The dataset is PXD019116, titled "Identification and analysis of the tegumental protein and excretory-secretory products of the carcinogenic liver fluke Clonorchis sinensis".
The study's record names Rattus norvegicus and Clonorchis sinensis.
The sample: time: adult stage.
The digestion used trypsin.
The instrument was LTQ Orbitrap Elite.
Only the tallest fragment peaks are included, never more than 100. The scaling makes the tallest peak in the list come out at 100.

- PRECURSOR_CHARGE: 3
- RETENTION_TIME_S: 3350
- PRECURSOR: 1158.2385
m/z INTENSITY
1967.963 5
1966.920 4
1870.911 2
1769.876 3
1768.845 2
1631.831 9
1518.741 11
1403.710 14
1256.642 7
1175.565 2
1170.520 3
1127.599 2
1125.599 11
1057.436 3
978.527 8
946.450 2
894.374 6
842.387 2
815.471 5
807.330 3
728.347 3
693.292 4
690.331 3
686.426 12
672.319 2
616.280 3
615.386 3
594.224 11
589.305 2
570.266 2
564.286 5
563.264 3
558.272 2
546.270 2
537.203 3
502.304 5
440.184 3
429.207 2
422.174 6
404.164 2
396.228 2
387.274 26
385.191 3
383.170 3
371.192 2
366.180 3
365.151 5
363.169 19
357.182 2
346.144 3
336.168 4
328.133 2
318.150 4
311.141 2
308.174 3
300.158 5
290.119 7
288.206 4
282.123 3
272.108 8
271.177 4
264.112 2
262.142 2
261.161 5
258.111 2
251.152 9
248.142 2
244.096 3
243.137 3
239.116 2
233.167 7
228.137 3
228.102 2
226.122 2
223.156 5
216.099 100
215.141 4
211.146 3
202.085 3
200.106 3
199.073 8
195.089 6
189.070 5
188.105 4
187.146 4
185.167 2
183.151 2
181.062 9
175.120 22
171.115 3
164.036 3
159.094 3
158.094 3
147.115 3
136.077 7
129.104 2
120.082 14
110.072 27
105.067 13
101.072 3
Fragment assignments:
101.072 → imm(Q)
110.072 → imm(H)
120.082 → imm(F)
136.077 → imm(Y)
158.094 → y1-NH3
171.115 → int. LG
175.120 → y1
188.105 → a2
195.089 → int. HG
199.073 → b2-NH3
202.085 → int. NS
216.099 → b2
223.156 → int. LH-CO
233.167 → int. FL-CO
239.116 → int. TH
251.152 → int. LH
261.161 → int. FL
264.112 → int. HGS-H2O
271.177 → y2-NH3
282.123 → int. HGS
288.206 → y2
300.158 → int. TPT
308.174 → int. LHG
311.141 → int. FY
336.168 → int. PTH
346.144 → b3-NH3
363.169 → b3
366.180 → int. HLD
383.170 → int. HGST
387.274 → y3
422.174 → int. FYE-H2O
440.184 → int. FYE
502.304 → y4
615.386 → y5
686.426 → y6
815.471 → y7
978.527 → y8
1125.599 → y9
1256.642 → y10
1403.710 → y11
1518.741 → y12
1631.831 → y13
Best candidate: SQFLGNNSYLHGSTPTHLDFMFYEALDVIR (99%)
Mods: none
Calculated mass: 3471.6558 Da
Precursor mass error: +10.9 ppm
Cleavages seen: 15 of 29
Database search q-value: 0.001
Neutral mass: 3471.694 Da
Specificity: one end was not made by the enzyme
Order not fixed by the main ion series: S1-Q2, L4-H17